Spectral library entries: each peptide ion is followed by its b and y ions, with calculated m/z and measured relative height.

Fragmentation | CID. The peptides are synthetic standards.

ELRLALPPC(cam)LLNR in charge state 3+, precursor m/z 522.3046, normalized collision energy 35
[
m/z 289.162 (2.0) <y2>
m/z 348.724 (3.0) <b6^2+>
m/z 386.710 (2.0) <y6^2+>
m/z 397.250 (10.0) <b7^2+>
m/z 402.246 (4.0) <y3>
m/z 435.237 (100.0) <y7^2+>
m/z 445.777 (2.0) <b8^2+>
m/z 491.779 (3.0) <y8^2+>
m/z 512.319 (1.0) <b4>
m/z 515.330 (4.0) <y4>
m/z 582.334 (3.0) <b10^2+>
m/z 583.356 (3.0) <b5>
m/z 638.876 (1.0) <b11^2+>
m/z 675.361 (3.0) <y5>
m/z 696.440 (34.0) <b6>
m/z 772.413 (13.0) <y6>
m/z 869.466 (4.0) <y7>
]

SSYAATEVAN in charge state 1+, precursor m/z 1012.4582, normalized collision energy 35
[
m/z 432.209 (2.9) <y4>
m/z 533.257 (8.8) <y5>
m/z 581.257 (8.8) <b6>
m/z 604.294 (7.4) <y6>
m/z 675.331 (13.2) <y7>
m/z 710.299 (26.5) <b7>
m/z 809.368 (85.3) <b8>
m/z 838.394 (5.9) <y8>
m/z 880.405 (100.0) <b9>
]

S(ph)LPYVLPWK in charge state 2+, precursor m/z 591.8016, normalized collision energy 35
[
m/z 281.090 (1.0) <b2>
m/z 430.245 (5.0) <y3>
m/z 451.760 (15.0) <y7^2+>
m/z 543.329 (100.0) <y4>
m/z 640.274 (3.0) <b5>
m/z 642.397 (1.0) <y5>
m/z 753.358 (2.0) <b6>
m/z 902.513 (7.0) <y7>
]

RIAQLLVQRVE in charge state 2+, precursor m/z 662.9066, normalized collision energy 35
[
m/z 247.129 (2.0) <y2>
m/z 270.192 (1.0) <b2>
m/z 341.230 (2.0) <b3>
m/z 397.766 (2.0) <b7^2+>
m/z 403.230 (2.0) <y3>
m/z 469.288 (4.0) <b4>
m/z 492.795 (3.0) <y8^2+>
m/z 531.289 (20.0) <y4>
m/z 539.846 (100.0) <b9^2+>
m/z 582.372 (11.0) <b5>
m/z 584.856 (2.0) <y10^2+>
m/z 589.380 (42.0) <b10^2+>
m/z 630.357 (6.0) <y5>
m/z 695.456 (19.0) <b6>
m/z 743.441 (8.0) <y6>
m/z 794.525 (28.0) <b7>
m/z 856.525 (7.0) <y7>
m/z 922.583 (15.0) <b8>
m/z 984.584 (4.0) <y8>
m/z 1055.621 (14.0) <y9>
m/z 1168.705 (12.0) <y10>
m/z 1177.753 (3.0) <b10>
]

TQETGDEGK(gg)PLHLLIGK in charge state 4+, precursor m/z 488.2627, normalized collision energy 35
[
m/z 204.134 (3.0) <y2>
m/z 227.487 (1.0) <y6^3+>
m/z 230.114 (39.0) <b2>
m/z 272.197 (2.0) <y5^2+>
m/z 297.532 (3.0) <y8^3+>
m/z 317.218 (5.0) <y3>
m/z 340.726 (9.0) <y6^2+>
m/z 359.156 (10.0) <b3>
m/z 378.245 (7.0) <y9^3+>
m/z 397.268 (34.0) <y7^2+>
m/z 430.302 (14.0) <y4>
m/z 440.266 (27.0) <y11^3+>
m/z 445.795 (100.0) <y8^2+>
m/z 460.204 (42.0) <b4>
m/z 469.888 (40.0) <b12^3+>
m/z 478.609 (10.0) <y12^3+>
m/z 497.616 (10.0) <y13^3+>
m/z 507.583 (4.0) <b13^3+>
m/z 517.225 (7.0) <b5>
m/z 530.731 (9.0) <b9^2+>
m/z 531.298 (31.0) <y14^3+>
m/z 543.386 (20.0) <y5>
m/z 545.278 (5.0) <b14^3+>
m/z 566.864 (19.0) <y9^2+>
m/z 574.312 (53.0) <y15^3+>
m/z 579.257 (2.0) <b10^2+>
m/z 582.972 (5.0) <b15^3+>
m/z 595.374 (71.0) <y10^2+>
m/z 601.979 (8.0) <b16^3+>
m/z 616.999 (12.0) <y16^3+>
m/z 632.252 (33.0) <b6>
m/z 635.799 (2.0) <b11^2+>
m/z 659.896 (29.0) <y11^2+>
m/z 680.445 (9.0) <y6>
m/z 704.329 (3.0) <b12^2+>
m/z 717.409 (9.0) <y12^2+>
m/z 745.920 (14.0) <y13^2+>
m/z 760.871 (1.0) <b13^2+>
m/z 761.295 (3.0) <b7>
m/z 793.529 (2.0) <y7>
m/z 796.444 (5.0) <y14^2+>
m/z 817.413 (2.0) <b14^2+>
m/z 818.316 (2.0) <b8>
m/z 860.965 (2.0) <y15^2+>
m/z 873.955 (1.0) <b15^2+>
m/z 890.582 (8.0) <y8>
]

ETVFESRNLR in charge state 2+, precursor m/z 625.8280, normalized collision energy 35
[
m/z 231.098 (3.6) <b2>
m/z 288.203 (5.5) <y2>
m/z 323.193 (38.2) <y5^2+>
m/z 330.166 (3.6) <b3>
m/z 402.246 (16.4) <y3>
m/z 461.249 (10.9) <y7^2+>
m/z 477.234 (1.8) <b4>
m/z 510.783 (12.7) <y8^2+>
m/z 561.307 (100.0) <y9^2+>
m/z 645.379 (16.4) <y5>
m/z 774.422 (3.6) <y6>
m/z 849.410 (7.3) <b7>
m/z 921.490 (3.6) <y7>
m/z 963.453 (7.3) <b8>
m/z 1076.537 (21.8) <b9>
]

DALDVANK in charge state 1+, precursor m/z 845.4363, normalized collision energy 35
[
m/z 261.156 (28.0) <y2>
m/z 300.155 (25.0) <b3>
m/z 332.193 (65.0) <y3>
m/z 415.182 (65.0) <b4>
m/z 431.261 (94.0) <y4>
m/z 514.251 (61.0) <b5>
m/z 546.288 (44.0) <y5>
m/z 585.288 (54.0) <b6>
m/z 659.372 (26.0) <y6>
m/z 699.331 (16.0) <b7>
m/z 730.409 (100.0) <y7>
]

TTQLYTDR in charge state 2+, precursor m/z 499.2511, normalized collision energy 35
[
m/z 175.119 (28.0) <y1>
m/z 203.103 (28.0) <b2>
m/z 277.632 (5.0) <y4^2+>
m/z 290.146 (11.0) <y2>
m/z 331.161 (16.0) <b3>
m/z 391.194 (44.0) <y3>
m/z 398.203 (83.0) <y6^2+>
m/z 444.245 (39.0) <b4>
m/z 448.727 (16.0) <y7^2+>
m/z 554.257 (100.0) <y4>
m/z 607.309 (15.0) <b5>
m/z 667.341 (73.0) <y5>
m/z 708.356 (3.0) <b6>
m/z 795.400 (87.0) <y6>
m/z 823.383 (20.0) <b7>
m/z 896.447 (1.0) <y7>
]

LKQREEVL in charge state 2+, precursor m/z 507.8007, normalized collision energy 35
[
m/z 231.170 (4.0) <y2>
m/z 242.186 (6.0) <b2>
m/z 370.245 (3.0) <b3>
m/z 392.719 (9.0) <b6^2+>
m/z 442.253 (100.0) <b7^2+>
m/z 451.259 (23.0) <y7^2+>
m/z 489.255 (1.0) <y4>
m/z 526.346 (1.0) <b4>
m/z 645.357 (4.0) <y5>
m/z 655.389 (4.0) <b5>
m/z 773.415 (26.0) <y6>
m/z 784.431 (9.0) <b6>
m/z 883.500 (4.0) <b7>
]

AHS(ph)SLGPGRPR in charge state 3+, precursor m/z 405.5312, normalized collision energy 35
[
m/z 136.589 (5.8) <y2^2+>
m/z 175.119 (4.3) <y1>
m/z 209.103 (49.3) <b2>
m/z 272.172 (5.8) <y2>
m/z 291.677 (11.6) <y5^2+>
m/z 320.188 (33.3) <y6^2+>
m/z 365.650 (4.3) <b7^2+>
m/z 376.102 (8.7) <b3>
m/z 376.730 (15.9) <y7^2+>
m/z 394.160 (100.0) <b8^2+>
m/z 420.246 (43.5) <y8^2+>
m/z 472.211 (2.9) <b9^2+>
m/z 485.294 (1.4) <y4>
m/z 503.745 (60.9) <y9^2+>
m/z 520.737 (2.9) <b10^2+>
m/z 572.275 (2.9) <y10^2+>
m/z 576.218 (2.9) <b5>
m/z 633.239 (1.4) <b6>
]

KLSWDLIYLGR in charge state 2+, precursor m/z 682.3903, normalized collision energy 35
[
m/z 232.140 (4.0) <y2>
m/z 242.186 (6.0) <b2>
m/z 329.218 (3.0) <b3>
m/z 345.224 (5.0) <y3>
m/z 508.288 (42.0) <y4>
m/z 515.298 (5.0) <b4>
m/z 595.334 (2.0) <b10^2+>
m/z 618.343 (1.0) <y10^2+>
m/z 621.372 (25.0) <y5>
m/z 630.325 (21.0) <b5>
m/z 734.456 (49.0) <y6>
m/z 743.409 (7.0) <b6>
m/z 849.483 (39.0) <y7>
m/z 856.493 (16.0) <b7>
m/z 1019.556 (6.0) <b8>
m/z 1035.562 (31.0) <y8>
m/z 1122.594 (100.0) <y9>
m/z 1132.640 (7.0) <b9>
m/z 1189.662 (2.0) <b10>
m/z 1235.678 (45.0) <y10>
]

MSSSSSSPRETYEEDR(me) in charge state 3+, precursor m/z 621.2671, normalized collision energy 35
[
m/z 219.080 (6.0) <b2>
m/z 304.162 (2.0) <y2>
m/z 306.112 (2.0) <b3>
m/z 393.144 (3.0) <b4>
m/z 433.204 (2.0) <y3>
m/z 478.204 (2.0) <y7^2+>
m/z 480.176 (2.0) <b5>
m/z 518.722 (1.0) <b10^2+>
m/z 556.254 (2.0) <y8^2+>
m/z 562.247 (2.0) <y4>
m/z 567.208 (2.0) <b6>
m/z 569.246 (4.0) <b11^2+>
m/z 604.781 (17.0) <y9^2+>
m/z 648.297 (13.0) <y10^2+>
m/z 650.777 (1.0) <b12^2+>
m/z 654.240 (1.0) <b7>
m/z 691.813 (28.0) <y11^2+>
m/z 715.299 (1.0) <b13^2+>
m/z 725.310 (2.0) <y5>
m/z 735.329 (34.0) <y12^2+>
m/z 751.293 (1.0) <b8>
m/z 778.845 (28.0) <y13^2+>
m/z 779.820 (3.0) <b14^2+>
m/z 822.361 (100.0) <y14^2+>
m/z 826.358 (1.0) <y6>
m/z 837.333 (2.0) <b15^2+>
m/z 865.877 (73.0) <y15^2+>
]

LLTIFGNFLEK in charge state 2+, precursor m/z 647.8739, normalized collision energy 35
[
m/z 227.175 (11.0) <b2>
m/z 276.155 (5.0) <y2>
m/z 328.223 (13.0) <b3>
m/z 389.239 (5.0) <y3>
m/z 427.724 (1.0) <y7^2+>
m/z 441.307 (10.0) <b4>
m/z 534.790 (21.0) <y9^2+>
m/z 536.308 (5.0) <y4>
m/z 588.376 (17.0) <b5>
m/z 591.332 (3.0) <y10^2+>
m/z 707.372 (64.0) <y6>
m/z 854.441 (100.0) <y7>
m/z 906.508 (3.0) <b8>
m/z 967.525 (22.0) <y8>
m/z 1019.592 (6.0) <b9>
m/z 1068.572 (77.0) <y9>
m/z 1148.635 (9.0) <b10>
]